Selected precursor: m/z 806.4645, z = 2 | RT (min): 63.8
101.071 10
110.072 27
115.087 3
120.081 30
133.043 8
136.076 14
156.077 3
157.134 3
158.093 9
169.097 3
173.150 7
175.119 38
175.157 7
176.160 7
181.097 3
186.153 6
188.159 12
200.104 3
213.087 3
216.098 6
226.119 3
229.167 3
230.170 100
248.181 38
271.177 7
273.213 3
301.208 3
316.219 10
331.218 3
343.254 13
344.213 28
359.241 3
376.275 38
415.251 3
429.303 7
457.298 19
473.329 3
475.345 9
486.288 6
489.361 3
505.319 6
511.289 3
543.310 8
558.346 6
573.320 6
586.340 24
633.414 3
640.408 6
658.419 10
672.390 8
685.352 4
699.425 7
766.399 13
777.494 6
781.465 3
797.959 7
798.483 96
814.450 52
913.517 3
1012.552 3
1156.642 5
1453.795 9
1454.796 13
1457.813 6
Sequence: [+229.1629]-NLEIDPTIQAIR 0.99
Elemental formula: C68[13C]4H123N18[15N]O22 | Calculated monoisotopic mass: 1610.9195 Da | Precursor error: -3.1 ppm | Matched intensity: 53% | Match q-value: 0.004 | Termini: one end was not made by the enzyme | Order not shown by the fragments: P6-T7, I8-Q9, A10-I11
Peaks accounted for:
* 230.170 = whole tag
* 798.483 = y7
* 814.450 = b5
* 175.119 = y1
* 344.213 = b1
* 586.340 = b3
* 457.298 = b2
* 101.071 = imm Q
* 316.219 = a1
* 158.093 = y1-17
* 699.425 = b4
* 271.177 = y2-17
* 429.303 = a2
* 797.959 = precursor-17^2
* 558.346 = a3
* 1012.552 = b7
* 511.289 = int(PTIQA)
* 913.517 = y8
* 359.241 = y3

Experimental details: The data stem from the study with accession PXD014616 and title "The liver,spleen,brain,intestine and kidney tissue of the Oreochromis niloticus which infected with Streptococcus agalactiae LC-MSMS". Sample species: Oreochromis niloticus niloticus. Sample details: fraction: 10. The protein sample was treated with trypsin for digestion. Fragmentation was carried out by HCD, with Q Exactive as the instrument.